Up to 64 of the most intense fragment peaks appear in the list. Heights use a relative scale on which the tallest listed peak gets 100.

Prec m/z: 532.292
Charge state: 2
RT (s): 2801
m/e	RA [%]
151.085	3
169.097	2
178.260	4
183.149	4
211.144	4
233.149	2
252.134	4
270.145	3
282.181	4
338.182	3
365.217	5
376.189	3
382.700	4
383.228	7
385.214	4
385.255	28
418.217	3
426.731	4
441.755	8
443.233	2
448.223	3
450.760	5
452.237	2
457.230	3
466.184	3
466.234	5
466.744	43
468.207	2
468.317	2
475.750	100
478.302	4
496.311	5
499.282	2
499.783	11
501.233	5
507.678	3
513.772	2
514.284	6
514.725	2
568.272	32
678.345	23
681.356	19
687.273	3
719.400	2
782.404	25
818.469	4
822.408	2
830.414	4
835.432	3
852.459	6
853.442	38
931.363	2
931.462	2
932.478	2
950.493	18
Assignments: {"338.182": "y2 +RY", "568.272": "y4 +TE", "681.356": "y5 +I", "782.404": "y6 +T", "853.442": "y7 +A", "950.493": "y8 +P", "475.750": "y8(2+)", "211.144": "b2 +IP", "282.181": "b3 +A", "383.228": "b4 +T", "496.311": "b5 +I", "441.755": "b8(2+) +TER", "382.700": "y6-18(2+)", "835.432": "y7-18", "418.217": "y7-18(2+)", "932.478": "y8-18", "466.744": "y8-18(2+)", "365.217": "b4-18", "478.302": "b5-18", "183.149": "a2", "468.317": "a5", "169.097": "internal PA", "252.134": "internal PAT-18", "270.145": "internal PAT"}
Match: IPATITERY 99%
Calculated mass: 1062.5710 Da | Cleavages seen: 7 of 8 | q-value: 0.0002 | Species: Homo sapiens | Order not shown by the fragments: T6-E7

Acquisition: The sample material stems from Homo sapiens. Conditions of this sample: material: brain tumor tissue; clinical group: medulloblastoma; extract: HLA class I immunoprecipitation (W6/32). Undigested sample; no protease applied. Run on Orbitrap Fusion Lumos, fragmented with CID.